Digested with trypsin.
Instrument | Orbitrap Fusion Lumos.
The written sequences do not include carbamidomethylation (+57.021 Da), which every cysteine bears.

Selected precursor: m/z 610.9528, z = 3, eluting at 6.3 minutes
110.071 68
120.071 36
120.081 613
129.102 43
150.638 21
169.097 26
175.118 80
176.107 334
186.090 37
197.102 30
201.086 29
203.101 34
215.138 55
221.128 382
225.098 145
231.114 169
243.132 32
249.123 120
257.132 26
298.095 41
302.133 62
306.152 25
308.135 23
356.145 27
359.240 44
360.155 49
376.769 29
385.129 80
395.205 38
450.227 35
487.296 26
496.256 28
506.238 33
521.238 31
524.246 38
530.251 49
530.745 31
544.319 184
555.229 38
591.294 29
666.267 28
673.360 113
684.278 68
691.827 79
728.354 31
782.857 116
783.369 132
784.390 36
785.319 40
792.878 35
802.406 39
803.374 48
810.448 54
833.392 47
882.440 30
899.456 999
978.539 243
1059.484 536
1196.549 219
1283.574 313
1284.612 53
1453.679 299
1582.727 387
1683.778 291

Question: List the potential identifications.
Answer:
* FTEAVSHCPEEGQLAR (99%)

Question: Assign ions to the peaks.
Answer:
- 899.456: y8
- 120.081: imm(F)
- 1059.484: y9
- 1582.727: y14
- 221.128: a2
- 1283.574: y11
- 1453.679: y13
- 1683.778: y15
- 1196.549: y10
- 544.319: y5
- 231.114: b2-H2O
- 225.098: int(SH)
- 249.123: b2
- 782.857: y14-H2O++
- 673.360: y6
- 385.129: int(SHC)
- 175.118: y1
- 691.827: y12++
- 110.071: imm(H)
- 302.133: int(TEA)
- 530.251: y9++
- 360.155: b3-H2O
- 833.392: y15-H2O++
- 359.240: y3
- 298.095: int(HC)
- 802.406: y7
- 395.205: int(AVSH)
- 784.390: y7-H2O
- 450.227: y8++
- 521.238: y9-H2O++
- 882.440: y8-NH3
- 197.102: int(SH-CO)
- 201.086: int(EA)
- 356.145: int(PEE)
- 487.296: y4

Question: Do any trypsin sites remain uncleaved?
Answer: Missed cleavages: none.

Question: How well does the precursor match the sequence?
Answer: Error in ppm: 0.0 (calculated m/z 610.9528).